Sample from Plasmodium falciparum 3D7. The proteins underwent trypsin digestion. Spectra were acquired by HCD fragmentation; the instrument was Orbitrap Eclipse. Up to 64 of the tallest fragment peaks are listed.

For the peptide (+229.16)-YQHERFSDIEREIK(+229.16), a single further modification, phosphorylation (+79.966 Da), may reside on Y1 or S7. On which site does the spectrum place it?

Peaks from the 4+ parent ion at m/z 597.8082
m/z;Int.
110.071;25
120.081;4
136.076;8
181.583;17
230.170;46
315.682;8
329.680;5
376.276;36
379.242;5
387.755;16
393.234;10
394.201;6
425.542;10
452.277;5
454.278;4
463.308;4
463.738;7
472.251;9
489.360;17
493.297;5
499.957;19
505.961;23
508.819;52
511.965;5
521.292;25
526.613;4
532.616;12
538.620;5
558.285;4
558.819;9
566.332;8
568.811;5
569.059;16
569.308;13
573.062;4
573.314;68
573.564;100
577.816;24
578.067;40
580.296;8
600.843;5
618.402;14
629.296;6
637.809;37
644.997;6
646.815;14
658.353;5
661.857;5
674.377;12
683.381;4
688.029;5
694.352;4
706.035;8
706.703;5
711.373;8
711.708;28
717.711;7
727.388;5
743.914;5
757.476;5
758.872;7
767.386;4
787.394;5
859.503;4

When tested against b1 at 393.234, b5(2+) at 472.251 and b2 at 521.292, the placement at S7 holds and the placement at Y1 does not. Site assignment: S7 ((+229.16)-YQHERFS(+79.97)DIEREIK(+229.16)).

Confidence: near certain
Fragment matches: H immonium 110.071, F immonium 120.081, Y immonium 136.076, tag ion 230.170, b3(2+) 329.680, y1 376.276, y4-17(2+) 379.242, y4(2+) 387.755, b1 393.234, b4(2+) 394.201, y5(2+) 452.277, b5-17(2+) 463.738, b5(2+) 472.251, y2 489.360, a2 493.297, y6(2+) 508.819, b2 521.292, y7(2+) 566.332, parent-98(4+) 573.314, parent-98(4+) M+1 573.564, b7-98(2+) 580.296, y8-98(2+) 600.843, y3 618.402, b8-98(2+) 637.809, b3 658.353, y9-98(2+) 674.377, b9-98(2+) 694.352, y4-17 757.476, b10-98(2+) 758.872, b4 787.394